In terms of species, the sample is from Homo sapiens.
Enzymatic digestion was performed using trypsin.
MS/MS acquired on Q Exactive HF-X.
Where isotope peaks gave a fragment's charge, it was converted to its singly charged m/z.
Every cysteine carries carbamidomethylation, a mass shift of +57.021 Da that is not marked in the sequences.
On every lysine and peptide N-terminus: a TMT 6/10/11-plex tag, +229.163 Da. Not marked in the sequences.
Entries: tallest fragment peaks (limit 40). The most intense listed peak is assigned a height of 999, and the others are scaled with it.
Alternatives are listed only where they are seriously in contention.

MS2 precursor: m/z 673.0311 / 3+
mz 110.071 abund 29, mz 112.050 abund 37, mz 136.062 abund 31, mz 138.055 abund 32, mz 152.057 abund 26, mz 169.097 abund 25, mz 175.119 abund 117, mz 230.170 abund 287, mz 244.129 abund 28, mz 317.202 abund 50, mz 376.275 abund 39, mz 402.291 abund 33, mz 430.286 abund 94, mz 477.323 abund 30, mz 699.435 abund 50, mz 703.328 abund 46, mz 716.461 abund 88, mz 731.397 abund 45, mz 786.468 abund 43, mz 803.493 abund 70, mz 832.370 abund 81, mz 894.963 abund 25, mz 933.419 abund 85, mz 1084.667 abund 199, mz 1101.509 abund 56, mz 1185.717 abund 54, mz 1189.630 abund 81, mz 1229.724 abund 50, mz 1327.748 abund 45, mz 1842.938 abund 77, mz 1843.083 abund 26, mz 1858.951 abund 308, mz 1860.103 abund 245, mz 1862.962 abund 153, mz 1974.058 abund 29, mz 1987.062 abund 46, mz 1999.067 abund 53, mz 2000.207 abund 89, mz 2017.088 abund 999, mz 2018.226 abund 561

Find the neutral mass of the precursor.
2016.071 Da. Working: subtract the proton mass 1.00728 from the m/z, then multiply by 3.

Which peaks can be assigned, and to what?
175.119 [y1+]; 230.170 [intact tag]; 699.435 [y4-NH3+]; 703.328 [b4+]; 716.461 [y4+]; 786.468 [y5-NH3+]; 803.493 [y5+]; 832.370 [b5+]; 933.419 [b6+]; 1084.667 [y8+]; 1101.509 [b8+]; 1185.717 [y9+]; 2017.088 [parent+]

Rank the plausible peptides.
PCSEETPAISPSKR
Reliability: 99%

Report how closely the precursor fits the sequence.
The deviation from the calculated m/z of 673.0311 is 0.0 ppm.

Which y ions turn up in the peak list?
y1, y4, y5, y8 and y9.

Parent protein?
Isoform 2 of Deoxyuridine 5'-triphosphate nucleotidohydrolase, mitochondrial (DUT, P33316-2), residues 2 to 15.

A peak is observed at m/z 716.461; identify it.
m/z 716.461 = y4+; the last 4 residues (PSKR), charge 1+.